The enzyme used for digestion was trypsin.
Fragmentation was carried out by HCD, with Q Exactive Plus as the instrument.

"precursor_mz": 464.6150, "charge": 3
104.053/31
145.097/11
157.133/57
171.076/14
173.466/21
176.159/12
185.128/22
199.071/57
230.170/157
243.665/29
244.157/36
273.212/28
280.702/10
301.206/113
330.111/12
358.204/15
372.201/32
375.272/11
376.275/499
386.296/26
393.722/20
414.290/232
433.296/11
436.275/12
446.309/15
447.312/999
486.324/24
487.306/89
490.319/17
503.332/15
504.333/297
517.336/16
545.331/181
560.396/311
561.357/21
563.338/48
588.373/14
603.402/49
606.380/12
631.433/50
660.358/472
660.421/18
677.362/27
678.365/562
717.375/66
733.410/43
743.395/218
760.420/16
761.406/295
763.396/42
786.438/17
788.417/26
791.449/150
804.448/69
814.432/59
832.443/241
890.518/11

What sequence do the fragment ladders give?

Given a precursor m/z of 464.6150 and a charge of 3+, the neutral mass equals 1390.823 Da.

y series | from C-terminus | start H2O + H+ (19.018):
y1 376.275: +357.257 = K(+229.16)
y2 447.312: +71.037 = A
y3 560.396: +113.084 = L/I
y4 631.433: +71.037 = A
From the last y ion to the whole peptide (MH+): 760.40 = a gap, not read here

b series, N-terminal end first, starting from the mass of a proton (1.007):
b1 301.206: +300.199 = A with the terminal +229.16
b2 414.290: +113.084 = L/I
b3 545.331: +131.041 = M
b4 660.358: +115.027 = D
b5 761.406: +101.048 = T
b6 832.443: +71.037 = A
Subtract the last b ion from the whole peptide (MH+, less water): 541.38 = a gap, not read here

Matched to [TMT6plex]-ALMDTAIAK[TMT6plex], 1390.826 Da calc. The masses do not tell L from I, so that choice is not read from the ladders.

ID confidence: confident
Explained peaks:
M immonium	104.053
internal-AI-CO	157.133
internal-AI	185.128
intact tag	230.170
a1+	273.212
y3++	280.702
b1+	301.206
y1+	376.275
a2+	386.296
b2+	414.290
y2+	447.312
a3+	517.336
b3+	545.331
y3+	560.396
y4+	631.433
b4+	660.358
a5+	733.410
b5-H2O+	743.395
b5+	761.406
a6+	804.448
b6-H2O+	814.432
b6+	832.443